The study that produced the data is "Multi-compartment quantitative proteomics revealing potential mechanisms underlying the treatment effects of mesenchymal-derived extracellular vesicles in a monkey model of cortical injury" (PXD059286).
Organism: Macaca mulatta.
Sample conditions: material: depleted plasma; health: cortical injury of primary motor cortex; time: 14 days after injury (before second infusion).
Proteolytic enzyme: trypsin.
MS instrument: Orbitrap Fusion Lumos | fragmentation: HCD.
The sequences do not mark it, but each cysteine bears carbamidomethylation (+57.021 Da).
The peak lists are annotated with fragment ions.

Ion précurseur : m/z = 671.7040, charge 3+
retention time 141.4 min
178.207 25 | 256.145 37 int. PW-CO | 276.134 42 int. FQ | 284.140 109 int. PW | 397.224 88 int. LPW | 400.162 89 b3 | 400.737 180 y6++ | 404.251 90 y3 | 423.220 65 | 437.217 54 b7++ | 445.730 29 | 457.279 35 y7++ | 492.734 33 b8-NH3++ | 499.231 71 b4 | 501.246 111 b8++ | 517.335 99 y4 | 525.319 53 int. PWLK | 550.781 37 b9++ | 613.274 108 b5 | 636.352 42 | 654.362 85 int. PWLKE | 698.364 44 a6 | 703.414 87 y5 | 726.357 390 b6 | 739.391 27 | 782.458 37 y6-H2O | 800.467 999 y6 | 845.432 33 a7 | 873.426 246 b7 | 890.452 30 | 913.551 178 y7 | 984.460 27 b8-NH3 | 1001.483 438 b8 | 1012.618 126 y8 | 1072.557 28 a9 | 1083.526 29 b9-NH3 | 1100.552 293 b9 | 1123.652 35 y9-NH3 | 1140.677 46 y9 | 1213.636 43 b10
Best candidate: DFHVNLFQVLPWLKEK
Est. probability: 99%
Modifications: none; Chemical formula: C98H145N23O23; Share of listed intensity explained: 95%; Bond coverage: 11 of 15; Neutral mass: 2012.090 Da; Order taken from the database: D1-H3, K14-K16